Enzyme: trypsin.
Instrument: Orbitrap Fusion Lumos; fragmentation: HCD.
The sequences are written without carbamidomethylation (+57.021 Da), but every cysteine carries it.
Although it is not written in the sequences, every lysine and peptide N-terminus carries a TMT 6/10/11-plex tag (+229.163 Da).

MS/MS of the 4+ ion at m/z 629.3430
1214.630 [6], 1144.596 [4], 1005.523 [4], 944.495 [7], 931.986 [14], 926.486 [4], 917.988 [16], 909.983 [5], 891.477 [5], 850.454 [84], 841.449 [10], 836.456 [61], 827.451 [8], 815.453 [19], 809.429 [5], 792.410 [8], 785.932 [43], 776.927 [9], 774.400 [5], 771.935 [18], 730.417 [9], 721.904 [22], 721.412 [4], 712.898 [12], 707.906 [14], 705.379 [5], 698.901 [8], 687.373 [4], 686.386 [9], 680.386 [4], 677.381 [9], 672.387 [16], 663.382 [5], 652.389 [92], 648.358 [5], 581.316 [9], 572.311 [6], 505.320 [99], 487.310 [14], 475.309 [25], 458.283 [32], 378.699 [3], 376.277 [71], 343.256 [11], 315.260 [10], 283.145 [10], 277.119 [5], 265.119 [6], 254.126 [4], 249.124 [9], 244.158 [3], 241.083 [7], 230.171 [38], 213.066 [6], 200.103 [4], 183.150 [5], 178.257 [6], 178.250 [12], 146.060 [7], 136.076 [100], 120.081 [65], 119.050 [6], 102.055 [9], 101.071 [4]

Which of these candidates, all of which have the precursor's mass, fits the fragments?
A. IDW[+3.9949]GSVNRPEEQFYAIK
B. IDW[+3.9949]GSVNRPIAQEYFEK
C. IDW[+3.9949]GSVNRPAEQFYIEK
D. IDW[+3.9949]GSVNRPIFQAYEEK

Option B: IDW[+3.9949]GSVNRPIAQEYFEK.

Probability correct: 90%
Peak identities: Q immonium = 101.071; E immonium = 102.055; F immonium = 120.081; Y immonium = 136.076; internal AQ = 200.103; cleaved tag = 230.171; y2-H2O²⁺ = 244.158; internal FE-CO = 249.124; internal FE = 277.119; a1 = 315.260; b1 = 343.256; y1 = 376.277; b2 = 458.283; y2-H2O = 487.310; y2 = 505.320; b8-H2O²⁺ = 572.311; b8²⁺ = 581.316; b3 = 648.358; y3 = 652.389; b10-H2O²⁺ = 677.381; b10²⁺ = 686.386; b4-H2O = 687.373; b4 = 705.379; b11-H2O²⁺ = 712.898; b11²⁺ = 721.904; b5-H2O = 774.400; b12-H2O²⁺ = 776.927; b12²⁺ = 785.932; b5 = 792.410; y4 = 815.453; b13-H2O²⁺ = 841.449; b13²⁺ = 850.454; b6 = 891.477; y5-H2O = 926.486; b14²⁺ = 931.986; y5 = 944.495; b7 = 1005.523; b8-NH3 = 1144.596